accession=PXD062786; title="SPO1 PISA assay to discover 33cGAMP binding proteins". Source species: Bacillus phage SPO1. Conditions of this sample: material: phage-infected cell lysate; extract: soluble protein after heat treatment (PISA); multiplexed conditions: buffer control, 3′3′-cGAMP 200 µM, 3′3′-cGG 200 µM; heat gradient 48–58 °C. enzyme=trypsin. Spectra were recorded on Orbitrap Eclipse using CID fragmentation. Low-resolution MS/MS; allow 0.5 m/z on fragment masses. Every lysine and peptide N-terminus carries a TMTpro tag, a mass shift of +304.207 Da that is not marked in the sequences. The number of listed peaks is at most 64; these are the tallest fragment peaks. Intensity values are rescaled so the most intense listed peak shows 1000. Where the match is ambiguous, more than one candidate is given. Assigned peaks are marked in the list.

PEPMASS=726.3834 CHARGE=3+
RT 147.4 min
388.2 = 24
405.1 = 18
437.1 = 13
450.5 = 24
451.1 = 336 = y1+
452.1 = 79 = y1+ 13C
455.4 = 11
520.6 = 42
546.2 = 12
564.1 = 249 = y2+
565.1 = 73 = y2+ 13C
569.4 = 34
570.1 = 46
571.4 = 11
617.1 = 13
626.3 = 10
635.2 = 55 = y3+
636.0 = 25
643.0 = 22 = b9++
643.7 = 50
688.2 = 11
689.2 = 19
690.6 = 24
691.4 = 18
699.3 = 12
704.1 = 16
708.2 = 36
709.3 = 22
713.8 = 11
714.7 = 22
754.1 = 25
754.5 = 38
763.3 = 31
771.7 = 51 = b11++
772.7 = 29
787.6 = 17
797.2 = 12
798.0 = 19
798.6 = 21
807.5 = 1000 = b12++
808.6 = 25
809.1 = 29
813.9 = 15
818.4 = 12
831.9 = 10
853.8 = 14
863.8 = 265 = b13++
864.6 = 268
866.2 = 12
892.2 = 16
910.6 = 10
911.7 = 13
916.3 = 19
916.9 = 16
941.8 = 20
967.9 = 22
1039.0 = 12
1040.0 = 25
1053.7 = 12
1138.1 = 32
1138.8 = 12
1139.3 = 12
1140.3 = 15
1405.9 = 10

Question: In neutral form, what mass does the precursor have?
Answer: Using (m/z − 1.00728) × 3, the mass is 2176.128 Da.

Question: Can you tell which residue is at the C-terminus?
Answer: Lysine (K).

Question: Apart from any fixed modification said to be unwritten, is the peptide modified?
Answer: Yes, list oxidation on M6.

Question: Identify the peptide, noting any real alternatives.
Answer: TGNDAM(+15.99)EVFEQALK
How sure: 99%

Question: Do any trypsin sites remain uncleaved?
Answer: None present.